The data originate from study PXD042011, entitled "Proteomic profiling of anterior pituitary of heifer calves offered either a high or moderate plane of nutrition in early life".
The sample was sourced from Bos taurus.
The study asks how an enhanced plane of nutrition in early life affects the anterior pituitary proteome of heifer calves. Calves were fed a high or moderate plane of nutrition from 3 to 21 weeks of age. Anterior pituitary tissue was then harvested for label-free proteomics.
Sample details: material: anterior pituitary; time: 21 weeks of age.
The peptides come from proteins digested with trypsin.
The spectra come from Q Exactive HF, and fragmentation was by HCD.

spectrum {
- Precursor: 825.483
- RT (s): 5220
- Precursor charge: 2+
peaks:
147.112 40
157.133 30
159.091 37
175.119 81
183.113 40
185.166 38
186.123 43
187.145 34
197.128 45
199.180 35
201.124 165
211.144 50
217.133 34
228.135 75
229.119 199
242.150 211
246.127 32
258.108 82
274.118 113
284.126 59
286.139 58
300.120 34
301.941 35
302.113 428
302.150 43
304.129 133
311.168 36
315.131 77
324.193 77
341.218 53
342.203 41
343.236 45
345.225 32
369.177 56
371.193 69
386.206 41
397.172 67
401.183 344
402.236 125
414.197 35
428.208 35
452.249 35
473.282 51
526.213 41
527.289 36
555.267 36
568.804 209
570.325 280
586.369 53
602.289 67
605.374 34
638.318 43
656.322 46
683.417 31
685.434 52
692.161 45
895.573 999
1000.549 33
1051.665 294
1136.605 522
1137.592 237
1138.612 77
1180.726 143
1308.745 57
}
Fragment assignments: 175.119 = y1; 345.225 = y3; 473.282 = y4; 586.369 = y5; 685.434 = y6; 895.573 = y8; 1051.665 = y10; 229.119 = b2; 342.203 = b3; 656.322 = b6; 324.193 = b3-H2O; 452.249 = b4-H2O; 638.318 = b6-H2O; 201.124 = a2; 286.139 = internal-EGV; 315.131 = internal-QEG; 341.218 = internal-VLQ; 371.193 = internal-LQE; 414.197 = internal-QEGV
Interpretation: EVLQEGVPLVLQGLR
P(correct): 99%
Modifications: none
Molecular formula: C74H128N20O22
Bonds covered: 10 of 14
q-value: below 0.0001
From protein: Ubiquitin-like protein ISG15 (ISG15, O02741)
Position in protein: 52-66
Organism: Bos taurus
Order not fixed by the main ion series: E1-V2, Q4-E5, P8-L9, G13-L14